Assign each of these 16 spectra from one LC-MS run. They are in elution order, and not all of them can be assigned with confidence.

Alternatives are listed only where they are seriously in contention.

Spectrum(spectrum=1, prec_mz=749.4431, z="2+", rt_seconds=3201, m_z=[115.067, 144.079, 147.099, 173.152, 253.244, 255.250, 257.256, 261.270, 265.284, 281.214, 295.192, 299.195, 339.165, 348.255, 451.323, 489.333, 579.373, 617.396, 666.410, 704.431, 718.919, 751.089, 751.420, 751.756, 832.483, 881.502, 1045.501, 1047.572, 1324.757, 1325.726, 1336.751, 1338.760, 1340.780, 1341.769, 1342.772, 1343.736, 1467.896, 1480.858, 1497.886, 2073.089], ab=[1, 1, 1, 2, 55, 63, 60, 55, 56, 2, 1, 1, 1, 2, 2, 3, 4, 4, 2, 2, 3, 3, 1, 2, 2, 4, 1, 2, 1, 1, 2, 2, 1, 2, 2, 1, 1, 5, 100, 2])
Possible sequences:
1) [+304.2071]-ALQSQSQK[+304.2071]: 0.85
2) other: 0.15
Modified residues: a TMTpro tag on the N-terminus and a TMTpro tag on K8
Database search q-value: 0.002
Specificity: one end was not made by the enzyme
Peak assignments:
1497.886	parent+
579.373	y2+
617.396	b3+
881.502	y5+
489.333	b2+
666.410	y3+
704.431	b4+
1047.572	b7+
832.483	b5+
348.255	a1+
451.323	y1+

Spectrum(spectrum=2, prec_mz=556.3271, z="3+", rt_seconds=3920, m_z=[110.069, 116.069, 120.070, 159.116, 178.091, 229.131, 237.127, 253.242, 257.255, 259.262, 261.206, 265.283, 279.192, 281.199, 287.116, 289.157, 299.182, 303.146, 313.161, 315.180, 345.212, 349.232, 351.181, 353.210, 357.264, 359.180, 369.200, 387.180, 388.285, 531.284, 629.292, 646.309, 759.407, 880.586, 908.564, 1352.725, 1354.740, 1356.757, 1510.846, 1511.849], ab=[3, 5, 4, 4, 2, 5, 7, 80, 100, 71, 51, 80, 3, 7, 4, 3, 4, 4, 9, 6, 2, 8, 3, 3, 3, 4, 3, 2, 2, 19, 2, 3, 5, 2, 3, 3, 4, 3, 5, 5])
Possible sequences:
1) [+304.2071]-GNK[+304.2071]IDLENR: 0.65
2) other: 0.35
Peak assignments:
531.284	y4+
759.407	y6+
908.564	b3+
646.309	y5+
289.157	y2+
880.586	a3+
629.292	y5-NH3+

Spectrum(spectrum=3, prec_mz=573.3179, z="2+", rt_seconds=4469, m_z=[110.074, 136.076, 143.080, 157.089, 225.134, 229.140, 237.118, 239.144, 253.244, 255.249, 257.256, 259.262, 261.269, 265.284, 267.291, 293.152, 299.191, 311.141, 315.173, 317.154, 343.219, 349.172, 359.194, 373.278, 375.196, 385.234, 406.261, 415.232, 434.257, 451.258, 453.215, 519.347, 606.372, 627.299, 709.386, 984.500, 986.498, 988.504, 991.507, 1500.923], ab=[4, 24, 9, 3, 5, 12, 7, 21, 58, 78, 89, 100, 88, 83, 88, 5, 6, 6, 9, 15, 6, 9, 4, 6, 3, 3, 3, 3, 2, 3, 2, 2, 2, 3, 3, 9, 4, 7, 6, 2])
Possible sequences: no peptide assigned

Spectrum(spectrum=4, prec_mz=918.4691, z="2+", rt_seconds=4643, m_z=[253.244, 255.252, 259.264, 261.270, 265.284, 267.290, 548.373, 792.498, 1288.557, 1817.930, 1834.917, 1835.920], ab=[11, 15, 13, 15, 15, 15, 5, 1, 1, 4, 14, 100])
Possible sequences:
1) [+304.2071]-SGTSSC[+57.0215]C[+57.0215]PFPK[+304.2071]: 0.60
2) other: 0.40
Peak assignments:
1835.920	parent+
548.373	y2+
792.498	y4+
1288.557	b9+

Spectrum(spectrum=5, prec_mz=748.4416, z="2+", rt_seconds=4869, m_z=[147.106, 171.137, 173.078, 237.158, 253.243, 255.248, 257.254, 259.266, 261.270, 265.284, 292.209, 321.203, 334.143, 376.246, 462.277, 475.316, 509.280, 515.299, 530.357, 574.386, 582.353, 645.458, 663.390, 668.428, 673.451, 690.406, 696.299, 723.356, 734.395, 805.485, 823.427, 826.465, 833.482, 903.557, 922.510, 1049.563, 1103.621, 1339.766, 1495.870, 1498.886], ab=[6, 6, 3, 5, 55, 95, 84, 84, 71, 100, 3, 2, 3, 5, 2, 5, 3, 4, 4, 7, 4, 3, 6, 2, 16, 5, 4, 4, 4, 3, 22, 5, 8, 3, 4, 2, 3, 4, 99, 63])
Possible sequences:
1) [+304.2071]-AVVVC[+57.0215]PK[+304.2071]D: 0.75
2) other: 0.25
Peak assignments:
1495.870	parent+
823.427	y4+
673.451	b4+
833.482	b5+
574.386	b3+
663.390	y3+
376.246	b1+
475.316	b2+
922.510	y5+
805.485	a5+
645.458	a4+
1103.621	y7-NH3+

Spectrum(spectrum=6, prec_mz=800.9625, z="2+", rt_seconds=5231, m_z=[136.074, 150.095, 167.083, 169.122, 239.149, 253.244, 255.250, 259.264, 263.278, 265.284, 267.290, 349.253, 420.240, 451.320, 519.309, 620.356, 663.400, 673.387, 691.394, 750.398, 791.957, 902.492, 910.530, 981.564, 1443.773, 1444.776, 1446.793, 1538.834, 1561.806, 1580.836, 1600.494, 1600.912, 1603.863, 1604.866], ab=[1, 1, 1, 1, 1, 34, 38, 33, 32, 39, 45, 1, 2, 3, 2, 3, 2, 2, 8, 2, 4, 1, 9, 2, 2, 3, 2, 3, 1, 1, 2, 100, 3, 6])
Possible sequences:
1) [+304.2071]-DVTAPNTFK[+304.2071]: 0.85
2) other: 0.15
Modified residues: a TMTpro tag on the N-terminus and a TMTpro tag on K9
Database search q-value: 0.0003
Specificity: one end was not made by the enzyme
Peak assignments:
1600.912	parent+
910.530	y5+
691.394	b4+
791.957	parent-H2O++
620.356	b3+
451.320	y1+
519.309	b2+
981.564	y6+
420.240	b1+
663.400	a4+
673.387	b4-H2O+
902.492	b6+

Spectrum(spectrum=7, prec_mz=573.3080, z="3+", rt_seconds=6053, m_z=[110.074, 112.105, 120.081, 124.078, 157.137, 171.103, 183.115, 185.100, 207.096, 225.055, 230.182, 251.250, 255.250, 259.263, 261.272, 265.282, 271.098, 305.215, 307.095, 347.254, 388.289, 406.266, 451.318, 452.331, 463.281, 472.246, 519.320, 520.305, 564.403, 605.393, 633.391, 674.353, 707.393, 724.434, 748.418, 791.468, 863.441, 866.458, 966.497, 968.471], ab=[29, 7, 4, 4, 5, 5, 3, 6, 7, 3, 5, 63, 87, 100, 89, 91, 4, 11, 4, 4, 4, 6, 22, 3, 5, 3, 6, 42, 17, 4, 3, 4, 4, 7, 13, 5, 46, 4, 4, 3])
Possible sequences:
1) [+304.2071]-TGGIDDMC[+57.0215]LK[+304.2071]: 0.99
Modified residues: a TMTpro tag on the N-terminus, carbamidomethylation on C8 and a TMTpro tag on K10
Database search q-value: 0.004
Specificity: one end was not made by the enzyme
Peak assignments:
863.441	b6+
520.305	b3+
451.318	y1+
564.403	y2+
748.418	b5+
305.215	cleaved tag
724.434	y3+
406.266	b1+
463.281	b2+
605.393	a4+
633.391	b4+

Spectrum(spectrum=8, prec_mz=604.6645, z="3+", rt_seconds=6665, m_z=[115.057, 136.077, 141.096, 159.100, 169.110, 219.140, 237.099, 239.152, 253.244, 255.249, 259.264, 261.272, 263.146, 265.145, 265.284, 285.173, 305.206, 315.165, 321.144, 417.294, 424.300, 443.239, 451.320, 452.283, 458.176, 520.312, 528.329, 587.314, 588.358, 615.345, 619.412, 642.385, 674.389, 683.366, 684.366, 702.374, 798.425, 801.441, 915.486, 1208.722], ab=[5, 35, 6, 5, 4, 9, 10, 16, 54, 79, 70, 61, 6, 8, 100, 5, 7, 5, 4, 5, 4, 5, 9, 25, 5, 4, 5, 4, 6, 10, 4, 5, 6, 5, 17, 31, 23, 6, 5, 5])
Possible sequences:
1) [+304.2071]-FYSVNVDYS[-18.0106]K[+304.2071]: 0.50
2) [+304.2071]-FYSVNVD[-18.0106]YSK[+304.2071]: 0.40
Too few site-determining ions to place the modification firmly.
Peak assignments (top candidate):
136.077	imm. Y
702.374	b3+
452.283	b1+
798.425	y4+
684.366	b3-H2O+
615.345	b2+
451.320	y1+
801.441	b4+
674.389	a3+
915.486	b5+

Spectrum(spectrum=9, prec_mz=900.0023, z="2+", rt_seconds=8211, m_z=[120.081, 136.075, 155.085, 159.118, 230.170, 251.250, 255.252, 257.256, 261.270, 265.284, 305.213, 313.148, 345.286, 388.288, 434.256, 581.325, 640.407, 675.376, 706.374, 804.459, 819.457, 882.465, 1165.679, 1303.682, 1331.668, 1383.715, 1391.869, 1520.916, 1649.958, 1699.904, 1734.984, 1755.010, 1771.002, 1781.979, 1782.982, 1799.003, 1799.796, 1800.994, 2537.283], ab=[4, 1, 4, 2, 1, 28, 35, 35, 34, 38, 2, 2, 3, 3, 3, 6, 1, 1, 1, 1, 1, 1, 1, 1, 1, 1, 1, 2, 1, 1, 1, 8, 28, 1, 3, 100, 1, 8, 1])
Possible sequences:
1) [+304.2071]-EFPGFLE[-18.0106]NQK[+304.2071]: 0.40
2) other: 0.60
Peak assignments:
1799.003	parent+
581.325	b2+
120.081	imm. F
434.256	b1+
305.213	cleaved tag
804.459	y4+
882.465	b5+
1331.668	b9-NH3+

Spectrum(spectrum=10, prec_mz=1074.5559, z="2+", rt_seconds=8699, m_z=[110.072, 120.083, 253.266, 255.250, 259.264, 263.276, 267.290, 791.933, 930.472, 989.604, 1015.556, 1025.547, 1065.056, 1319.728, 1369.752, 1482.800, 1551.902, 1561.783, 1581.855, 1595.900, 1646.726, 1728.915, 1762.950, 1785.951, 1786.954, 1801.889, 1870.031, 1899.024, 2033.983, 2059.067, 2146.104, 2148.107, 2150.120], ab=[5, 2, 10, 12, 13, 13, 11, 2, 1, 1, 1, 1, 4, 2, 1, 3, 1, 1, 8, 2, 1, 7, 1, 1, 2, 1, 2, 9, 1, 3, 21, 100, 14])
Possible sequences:
1) [+304.2071]-ITQEVLGAHDGGVFGLC[+57.0215]A: 0.80
2) other: 0.20
Peak assignments:
2148.107	parent+
1899.024	b16+
1581.855	b13+
1728.915	b14+
110.072	imm. H
1482.800	b12+
2059.067	b17+
1786.954	b15+ iso1
120.083	imm. F
1785.951	b15+

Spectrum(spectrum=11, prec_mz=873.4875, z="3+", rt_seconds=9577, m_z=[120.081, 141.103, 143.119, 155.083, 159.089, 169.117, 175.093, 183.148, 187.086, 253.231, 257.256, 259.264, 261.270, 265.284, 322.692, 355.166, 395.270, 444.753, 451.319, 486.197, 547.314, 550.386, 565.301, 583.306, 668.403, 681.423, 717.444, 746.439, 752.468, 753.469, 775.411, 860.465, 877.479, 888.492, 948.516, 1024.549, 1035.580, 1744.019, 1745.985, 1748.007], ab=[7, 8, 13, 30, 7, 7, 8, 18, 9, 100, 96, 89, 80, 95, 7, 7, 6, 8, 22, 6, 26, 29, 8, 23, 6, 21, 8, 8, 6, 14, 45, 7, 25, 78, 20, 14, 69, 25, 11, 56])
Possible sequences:
1) [+304.2071]-NQPMLPIGLSDIPGEAMVK[+304.2071]: 0.90
Modified residues: a TMTpro tag on the N-terminus and a TMTpro tag on K19
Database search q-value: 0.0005
Specificity: one end was not made by the enzyme
Peak assignments:
888.492	b5+
1035.580	y7+
775.411	b4+
550.386	y2+
547.314	b2+
583.306	internal PIGLSD
451.319	y1+
681.423	y3+
752.468	y4+
486.197	internal PGEAM

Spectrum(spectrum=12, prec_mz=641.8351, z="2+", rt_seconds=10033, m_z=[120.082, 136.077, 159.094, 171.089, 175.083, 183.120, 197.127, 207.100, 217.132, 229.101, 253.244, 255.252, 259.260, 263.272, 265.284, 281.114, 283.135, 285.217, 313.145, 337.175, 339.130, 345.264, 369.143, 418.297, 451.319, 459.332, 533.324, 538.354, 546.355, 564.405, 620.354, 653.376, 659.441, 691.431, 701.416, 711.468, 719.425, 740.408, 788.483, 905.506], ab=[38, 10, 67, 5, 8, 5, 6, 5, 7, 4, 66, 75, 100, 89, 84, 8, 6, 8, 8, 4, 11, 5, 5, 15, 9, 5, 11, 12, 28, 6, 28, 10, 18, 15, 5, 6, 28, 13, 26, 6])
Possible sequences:
1) [+304.2071]-IDSVWPFD: 0.75
2) other: 0.25
Peak assignments:
159.094	imm. W
120.082	imm. F
620.354	b3+
719.425	b4+
418.297	b1+
691.431	a4+
533.324	b2+
281.114	y2+
905.506	b5+
701.416	b4-H2O+

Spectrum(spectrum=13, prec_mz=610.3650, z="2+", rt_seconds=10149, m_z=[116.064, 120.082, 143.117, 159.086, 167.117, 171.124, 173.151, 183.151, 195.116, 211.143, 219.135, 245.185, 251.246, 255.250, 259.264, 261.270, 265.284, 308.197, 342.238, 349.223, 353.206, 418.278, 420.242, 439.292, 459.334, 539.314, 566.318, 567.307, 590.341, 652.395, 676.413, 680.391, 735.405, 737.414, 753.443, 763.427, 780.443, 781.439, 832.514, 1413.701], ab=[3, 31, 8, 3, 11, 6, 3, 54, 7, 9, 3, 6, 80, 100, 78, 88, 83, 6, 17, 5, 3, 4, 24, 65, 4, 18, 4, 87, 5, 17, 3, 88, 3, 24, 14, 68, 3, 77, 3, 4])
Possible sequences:
1) [+304.2071]-DFLTPPLL: 0.99
Modified residues: a TMTpro tag on the N-terminus
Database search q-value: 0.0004
Specificity: one end was not made by the enzyme
Peak assignments:
680.391	b3+
567.307	b2+
781.439	b4+
763.427	b4-H2O+
439.292	y4+
120.082	imm. F
420.242	b1+
539.314	a2+
652.395	a3+
342.238	y3+
753.443	a4+
211.143	internal PL
308.197	internal PPL
245.185	y2+

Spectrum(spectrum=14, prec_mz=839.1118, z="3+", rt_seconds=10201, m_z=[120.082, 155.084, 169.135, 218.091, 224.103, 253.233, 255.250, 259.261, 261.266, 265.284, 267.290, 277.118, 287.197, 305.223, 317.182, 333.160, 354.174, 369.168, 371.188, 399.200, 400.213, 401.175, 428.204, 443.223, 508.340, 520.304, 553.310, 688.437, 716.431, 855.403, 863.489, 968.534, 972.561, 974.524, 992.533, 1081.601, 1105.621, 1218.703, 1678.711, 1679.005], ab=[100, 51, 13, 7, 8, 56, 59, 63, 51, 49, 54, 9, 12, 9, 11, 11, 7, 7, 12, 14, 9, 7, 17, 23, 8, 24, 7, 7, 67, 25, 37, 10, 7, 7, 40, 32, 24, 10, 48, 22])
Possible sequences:
1) [+304.2071]-NTPVFELLPC[+57.0215]GIIQGEPGAQA: 0.90
Modified residues: a TMTpro tag on the N-terminus and carbamidomethylation on C10
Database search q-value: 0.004
Specificity: one end was not made by the enzyme
Peak assignments:
120.082	imm. F
716.431	b4+
992.533	b6+
863.489	b5+
520.304	b2+
1105.621	b7+
443.223	y5+
1218.703	b8+
354.174	internal PGAQ
974.524	b6-H2O+

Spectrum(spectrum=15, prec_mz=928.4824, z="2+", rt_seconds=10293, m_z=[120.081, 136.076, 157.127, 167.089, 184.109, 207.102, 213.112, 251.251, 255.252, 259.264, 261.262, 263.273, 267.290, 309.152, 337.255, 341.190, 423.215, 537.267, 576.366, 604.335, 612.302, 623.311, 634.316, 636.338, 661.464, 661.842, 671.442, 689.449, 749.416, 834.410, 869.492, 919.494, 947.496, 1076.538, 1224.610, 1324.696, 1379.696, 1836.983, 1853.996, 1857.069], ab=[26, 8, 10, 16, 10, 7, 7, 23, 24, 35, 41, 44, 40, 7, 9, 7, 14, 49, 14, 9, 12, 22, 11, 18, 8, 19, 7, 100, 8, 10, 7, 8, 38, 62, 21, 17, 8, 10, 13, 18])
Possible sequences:
1) [+304.2071]-ASC[+57.0215]PNLEFVGLMTI: 0.75
2) other: 0.25
Peak assignments:
1076.538	b7+
947.496	b6+
120.081	imm. F
623.311	b3+
834.410	b5+
919.494	a6+
1379.696	b10+

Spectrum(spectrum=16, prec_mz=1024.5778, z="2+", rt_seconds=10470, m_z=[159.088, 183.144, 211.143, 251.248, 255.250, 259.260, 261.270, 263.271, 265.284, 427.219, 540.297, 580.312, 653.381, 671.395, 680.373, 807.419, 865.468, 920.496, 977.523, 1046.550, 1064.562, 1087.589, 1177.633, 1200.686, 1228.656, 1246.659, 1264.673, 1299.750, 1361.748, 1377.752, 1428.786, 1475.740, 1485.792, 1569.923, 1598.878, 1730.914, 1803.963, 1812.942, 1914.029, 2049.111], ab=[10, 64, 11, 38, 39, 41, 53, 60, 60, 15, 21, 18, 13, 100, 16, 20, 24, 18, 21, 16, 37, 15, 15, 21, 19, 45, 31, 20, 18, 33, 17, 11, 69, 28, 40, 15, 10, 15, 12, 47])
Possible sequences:
1) [+304.2071]-GEGTGTLGSISLPLSELL: 0.90
Modified residues: a TMTpro tag on the N-terminus
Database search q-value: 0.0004
Specificity: one end was not made by the enzyme
Peak assignments:
671.395	y6+
1246.659	b11-H2O+
1064.562	b9+
1377.752	b12+
1264.673	b11+
977.523	b8+
807.419	b6+
920.496	b7+
1046.550	b9-H2O+
427.219	internal PLSE
1177.633	b10+
653.381	y6-H2O+
1803.963	b16+

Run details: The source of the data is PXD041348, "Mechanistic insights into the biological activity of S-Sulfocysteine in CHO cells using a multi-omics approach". The biological source of the sample is Cricetulus griseus. Sample conditions: run type: fraction series; strain: CHO-K1 GS; material: cells; extract: tryptic peptides, high pH reversed-phase fraction; fraction: fraction 3. Protease for the digest: trypsin. Analysis was carried out on timsTOF Pro.